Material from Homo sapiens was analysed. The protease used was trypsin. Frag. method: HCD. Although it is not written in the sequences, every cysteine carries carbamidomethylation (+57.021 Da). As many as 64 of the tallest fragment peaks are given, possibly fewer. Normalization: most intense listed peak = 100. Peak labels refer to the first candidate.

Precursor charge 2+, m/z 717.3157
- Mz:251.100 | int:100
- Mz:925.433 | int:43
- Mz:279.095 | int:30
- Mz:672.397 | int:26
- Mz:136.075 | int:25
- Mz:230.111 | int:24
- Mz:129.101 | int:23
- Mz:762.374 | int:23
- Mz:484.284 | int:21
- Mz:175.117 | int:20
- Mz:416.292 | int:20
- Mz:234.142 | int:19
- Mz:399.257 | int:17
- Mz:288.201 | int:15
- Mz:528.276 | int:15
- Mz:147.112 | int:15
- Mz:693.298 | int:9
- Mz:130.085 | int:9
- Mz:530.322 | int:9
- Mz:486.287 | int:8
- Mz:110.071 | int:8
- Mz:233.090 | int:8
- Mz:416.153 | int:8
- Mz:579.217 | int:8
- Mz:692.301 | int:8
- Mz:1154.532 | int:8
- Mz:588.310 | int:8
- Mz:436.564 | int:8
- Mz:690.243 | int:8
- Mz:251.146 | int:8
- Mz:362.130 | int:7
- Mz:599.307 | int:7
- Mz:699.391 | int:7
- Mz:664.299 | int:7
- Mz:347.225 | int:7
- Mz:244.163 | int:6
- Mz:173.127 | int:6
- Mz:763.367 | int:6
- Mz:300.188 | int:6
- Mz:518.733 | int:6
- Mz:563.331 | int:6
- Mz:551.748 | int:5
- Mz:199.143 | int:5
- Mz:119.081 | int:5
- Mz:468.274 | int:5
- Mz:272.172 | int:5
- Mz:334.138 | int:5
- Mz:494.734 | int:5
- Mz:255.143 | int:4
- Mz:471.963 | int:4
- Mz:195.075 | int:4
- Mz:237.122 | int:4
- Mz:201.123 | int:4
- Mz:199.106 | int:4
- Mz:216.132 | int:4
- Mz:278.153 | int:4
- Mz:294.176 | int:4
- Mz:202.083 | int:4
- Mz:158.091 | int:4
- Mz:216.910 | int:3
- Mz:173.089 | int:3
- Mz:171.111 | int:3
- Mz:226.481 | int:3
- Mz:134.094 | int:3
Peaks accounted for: 110.071 (imm(H)), 129.101 (y1-H2O), 130.085 (y1-NH3), 136.075 (imm(Y)), 147.112 (y1), 173.127 (internal-IS-CO), 201.123 (internal-IS), 216.132 (y2-H2O), 230.111 (internal-TQ), 234.142 (y2), 251.100 (a2), 251.146 (internal-HI), 279.095 (b2), 347.225 (y3), 362.130 (b3-H2O), 416.153 (internal-YDH), 484.284 (y4), 518.733 (y8-NH3^2), 579.217 (internal-YYDH), 599.307 (y5), 762.374 (y6), 925.433 (y7), 1154.532 (y9)
Call: DYTQYYDHISK via the M+1 peak
Reliability: 90%
Mods: none
Elemental formula: C65H89N15O22
Theoretical neutral mass: 1431.6307 Da
Protein match: Translation initiation factor eIF2 assembly protein (CDC123, O75794)
Protein's organism: Homo sapiens
Observed mass: 1432.617 Da (M+1 peak)
Residues the ladder does not order: D1-Y2, T3-Q4